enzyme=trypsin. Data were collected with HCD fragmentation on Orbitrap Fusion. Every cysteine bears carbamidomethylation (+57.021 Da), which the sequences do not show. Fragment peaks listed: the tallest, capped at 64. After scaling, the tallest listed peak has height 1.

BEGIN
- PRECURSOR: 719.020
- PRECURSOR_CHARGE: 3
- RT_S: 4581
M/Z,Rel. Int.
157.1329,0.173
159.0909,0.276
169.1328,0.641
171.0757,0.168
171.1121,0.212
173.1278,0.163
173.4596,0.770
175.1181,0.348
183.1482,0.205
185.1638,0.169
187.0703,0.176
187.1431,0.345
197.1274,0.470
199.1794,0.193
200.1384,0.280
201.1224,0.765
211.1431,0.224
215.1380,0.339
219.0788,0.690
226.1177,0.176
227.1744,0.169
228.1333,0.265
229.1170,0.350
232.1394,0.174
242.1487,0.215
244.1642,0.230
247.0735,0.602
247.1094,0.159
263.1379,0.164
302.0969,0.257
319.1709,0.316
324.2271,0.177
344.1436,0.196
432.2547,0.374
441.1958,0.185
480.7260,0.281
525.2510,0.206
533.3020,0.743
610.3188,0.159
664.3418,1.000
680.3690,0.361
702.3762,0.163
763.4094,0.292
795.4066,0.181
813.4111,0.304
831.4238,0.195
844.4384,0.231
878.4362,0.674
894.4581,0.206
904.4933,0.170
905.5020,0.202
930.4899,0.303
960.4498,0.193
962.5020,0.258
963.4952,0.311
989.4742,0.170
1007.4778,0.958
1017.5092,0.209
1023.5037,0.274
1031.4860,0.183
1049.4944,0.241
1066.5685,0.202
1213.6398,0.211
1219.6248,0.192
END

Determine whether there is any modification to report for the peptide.
Yes. Modification(s): oxidation on M8.

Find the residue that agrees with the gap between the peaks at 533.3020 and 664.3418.
Observed difference: 131.0398. Matching residue: methionine (M). Residue mass: 131.0405.

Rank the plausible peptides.
#1 ETDKPFLM[Oxidation]AVEDVMTISGR - 0.99

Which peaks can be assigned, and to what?
175.1181 y1 | 232.1394 y2 | 319.1709 y3 | 432.2547 y4 | 533.3020 y5 | 664.3418 y6 | 763.4094 y7 | 878.4362 y8 | 1007.4778 y9 | 831.4238 b7 | 1049.4944 b9 | 525.2510 b9^2 | 989.4742 y9-H2O | 813.4111 b7-H2O | 960.4498 b8-H2O | 480.7260 b8-H2O^2 | 1031.4860 b9-H2O | 344.1436 internal VED

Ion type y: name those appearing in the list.
y1, y2, y3, y4, y5, y6, y7, y8 and y9.

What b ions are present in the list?
b7 and b9.